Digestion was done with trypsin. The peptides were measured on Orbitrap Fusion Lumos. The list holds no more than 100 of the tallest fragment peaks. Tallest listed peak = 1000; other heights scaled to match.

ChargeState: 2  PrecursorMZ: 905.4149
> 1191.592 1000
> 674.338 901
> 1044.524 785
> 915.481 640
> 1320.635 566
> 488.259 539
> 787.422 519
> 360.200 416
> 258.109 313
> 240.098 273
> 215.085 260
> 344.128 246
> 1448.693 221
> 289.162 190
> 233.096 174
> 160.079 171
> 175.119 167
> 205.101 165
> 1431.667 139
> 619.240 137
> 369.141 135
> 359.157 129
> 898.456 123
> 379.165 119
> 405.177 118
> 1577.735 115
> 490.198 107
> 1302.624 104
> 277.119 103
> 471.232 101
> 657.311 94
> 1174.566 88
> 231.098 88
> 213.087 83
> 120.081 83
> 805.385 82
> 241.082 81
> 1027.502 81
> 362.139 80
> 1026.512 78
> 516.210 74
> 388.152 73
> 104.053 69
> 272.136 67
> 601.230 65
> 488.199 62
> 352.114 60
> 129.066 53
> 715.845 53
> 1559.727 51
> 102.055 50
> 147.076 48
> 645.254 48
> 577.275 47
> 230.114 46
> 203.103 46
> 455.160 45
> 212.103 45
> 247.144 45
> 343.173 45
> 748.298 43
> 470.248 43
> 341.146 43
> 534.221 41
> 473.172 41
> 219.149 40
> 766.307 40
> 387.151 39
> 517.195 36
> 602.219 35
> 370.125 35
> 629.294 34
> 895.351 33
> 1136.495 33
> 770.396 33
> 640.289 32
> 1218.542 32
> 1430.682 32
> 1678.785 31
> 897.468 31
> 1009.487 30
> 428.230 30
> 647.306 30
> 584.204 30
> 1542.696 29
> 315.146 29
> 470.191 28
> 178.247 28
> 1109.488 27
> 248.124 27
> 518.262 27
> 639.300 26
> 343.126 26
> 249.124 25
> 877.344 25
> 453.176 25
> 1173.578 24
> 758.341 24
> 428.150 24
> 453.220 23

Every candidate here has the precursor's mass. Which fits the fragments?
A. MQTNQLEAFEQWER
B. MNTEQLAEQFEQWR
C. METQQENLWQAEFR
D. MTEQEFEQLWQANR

D
Matched b and y fragment ions: 2 for A, 2 for B, 6 for C and 20 for D.

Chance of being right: 0.99
Matched peaks: {"imm(E)": 102.055, "imm(M)": 104.053, "imm(F)": 120.081, "y1": 175.119, "TE-CO internal": 203.103, "a2": 205.101, "TE-H2O internal": 213.087, "b2-H2O": 215.085, "EQ-CO internal": 230.114, "TE internal": 231.098, "b2": 233.096, "EQ-H2O internal": 240.098, "EF-CO internal": 249.124, "EQ internal": 258.109, "y2-NH3": 272.136, "EF internal": 277.119, "y2": 289.162, "WQ internal": 315.146, "TEQ-H2O internal": 341.146, "y3-NH3": 343.173, "b3-H2O": 344.128, "TEQ internal": 359.157, "y3": 360.200, "b3": 362.139, "EQE-H2O internal": 369.141, "EQE internal": 387.151, "QEF internal": 405.177, "QLW internal": 428.230, "y4-H2O": 470.248, "y4-NH3": 471.232, "b4-NH3": 473.172, "TEQE internal": 488.199, "y4": 488.259, "b4": 490.198, "FEQL internal": 518.262, "EQEF internal": 534.221, "b5-H2O": 601.230, "b5-NH3": 602.219, "b5": 619.240, "y5-NH3": 657.311, "y5": 674.338, "y11-H2O(2+)": 715.845, "b6-H2O": 748.298, "b6": 766.307, "y6-NH3": 770.396, "y6": 787.422, "b7-H2O": 877.344, "b7": 895.351, "y7-NH3": 898.456, "y7": 915.481, "y8-H2O": 1026.512, "y8-NH3": 1027.502, "y8": 1044.524, "b9": 1136.495, "y9-H2O": 1173.578, "y9-NH3": 1174.566, "y9": 1191.592, "y10-H2O": 1302.624, "y10": 1320.635, "y11-H2O": 1430.682, "y11-NH3": 1431.667, "y11": 1448.693, "y12-H2O": 1559.727, "y12": 1577.735, "y13": 1678.785}